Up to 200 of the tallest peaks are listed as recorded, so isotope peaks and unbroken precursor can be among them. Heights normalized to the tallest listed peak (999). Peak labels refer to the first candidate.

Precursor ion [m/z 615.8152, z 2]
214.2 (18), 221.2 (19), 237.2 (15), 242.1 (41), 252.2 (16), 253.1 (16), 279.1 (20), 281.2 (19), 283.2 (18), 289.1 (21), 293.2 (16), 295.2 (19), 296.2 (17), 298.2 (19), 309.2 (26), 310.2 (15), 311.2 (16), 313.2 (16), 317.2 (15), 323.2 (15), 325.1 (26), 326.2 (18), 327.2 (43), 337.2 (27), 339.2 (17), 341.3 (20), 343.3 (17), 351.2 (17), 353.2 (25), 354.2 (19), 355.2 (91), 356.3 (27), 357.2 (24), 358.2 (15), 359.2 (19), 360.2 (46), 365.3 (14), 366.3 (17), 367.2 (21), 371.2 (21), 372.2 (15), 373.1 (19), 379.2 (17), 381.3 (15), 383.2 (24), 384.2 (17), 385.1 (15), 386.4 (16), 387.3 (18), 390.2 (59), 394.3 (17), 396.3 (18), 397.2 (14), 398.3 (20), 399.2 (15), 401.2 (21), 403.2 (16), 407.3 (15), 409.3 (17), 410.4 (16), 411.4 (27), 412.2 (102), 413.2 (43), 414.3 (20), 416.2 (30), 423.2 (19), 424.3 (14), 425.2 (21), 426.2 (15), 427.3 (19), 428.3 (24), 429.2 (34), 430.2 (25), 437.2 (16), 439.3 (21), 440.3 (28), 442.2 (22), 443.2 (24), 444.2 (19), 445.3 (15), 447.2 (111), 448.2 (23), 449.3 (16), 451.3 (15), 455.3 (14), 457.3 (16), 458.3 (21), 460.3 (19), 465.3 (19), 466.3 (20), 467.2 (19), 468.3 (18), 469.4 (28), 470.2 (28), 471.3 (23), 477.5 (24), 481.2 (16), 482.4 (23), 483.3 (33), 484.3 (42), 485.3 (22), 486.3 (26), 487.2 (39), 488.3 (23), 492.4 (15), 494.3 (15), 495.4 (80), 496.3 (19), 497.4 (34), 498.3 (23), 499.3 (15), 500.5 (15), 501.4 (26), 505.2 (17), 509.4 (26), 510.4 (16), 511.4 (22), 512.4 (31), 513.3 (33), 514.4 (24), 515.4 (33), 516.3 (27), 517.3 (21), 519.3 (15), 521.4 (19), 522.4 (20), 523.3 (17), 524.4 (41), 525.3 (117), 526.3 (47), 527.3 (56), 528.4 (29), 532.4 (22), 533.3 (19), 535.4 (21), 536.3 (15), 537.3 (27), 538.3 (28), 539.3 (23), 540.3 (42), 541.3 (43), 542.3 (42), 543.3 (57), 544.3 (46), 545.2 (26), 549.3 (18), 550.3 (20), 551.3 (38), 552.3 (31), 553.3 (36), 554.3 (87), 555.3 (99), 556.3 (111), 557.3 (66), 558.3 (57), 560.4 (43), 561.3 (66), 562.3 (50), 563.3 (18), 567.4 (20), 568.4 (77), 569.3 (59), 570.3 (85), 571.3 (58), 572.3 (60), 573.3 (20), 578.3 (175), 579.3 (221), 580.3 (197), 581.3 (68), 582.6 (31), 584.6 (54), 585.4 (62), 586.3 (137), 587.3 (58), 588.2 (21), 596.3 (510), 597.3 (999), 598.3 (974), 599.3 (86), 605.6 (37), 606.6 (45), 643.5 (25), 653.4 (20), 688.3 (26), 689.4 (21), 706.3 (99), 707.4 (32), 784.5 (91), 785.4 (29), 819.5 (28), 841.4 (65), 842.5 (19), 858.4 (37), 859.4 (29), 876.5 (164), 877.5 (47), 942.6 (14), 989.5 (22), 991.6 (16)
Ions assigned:
- 289.1: y2 +NR
- 390.2: y3 +T
- 447.2: y4 +G
- 578.3: y5 +M
- 706.3: y6 +Q
- 819.5: y7 +L
- 876.5: y8 +G
- 989.5: y9 +I
- 495.4: y9(2+)
- 242.1: b2 +[Formyl]-NV
- 355.2: b3 +I
- 412.2: b4 +G
- 525.3: b5 +L
- 653.4: b6 +Q
- 784.5: b7 +M
- 841.4: b8 +G
- 688.3: y6-18
- 337.2: b3-18
- 327.2: a3
- 356.3: b3 iso1
- 448.2: y4 iso1
- 526.3: b5 iso1
- 707.4: y6 iso1
- 785.4: b7 iso1
- 842.5: b8 iso1
- 877.5: y8 iso1
Proposed sequence: [Formyl]-NVIGLQMGTNR
How sure: 90%
Theoretical neutral mass: 1229.6187 Da
Share of listed intensity explained: 17%
Cleavages seen: 8 of 10
Organism: Homo sapiens
Measured neutral mass: 1229.616 Da
Order not shown by the fragments: N1-V2, N10-R11

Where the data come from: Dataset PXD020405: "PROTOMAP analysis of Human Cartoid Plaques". The analysed material came from Homo sapiens. The study compares the proteome of ruptured (ulcerated) regions of human carotid atherosclerotic plaques with stable plaque tissue from the same specimens, using the PROTOMAP approach. Sample details: material: carotid atherosclerotic plaque tissue; clinical group: carotid atherosclerosis; method: SDS-PAGE in-gel tryptic digest, label-free LC-MS/MS; fraction: gel band 20. Enzyme used for proteolysis: trypsin. Fragmentation mode: CID. The fragment scans are low resolution (about ±0.5 m/z).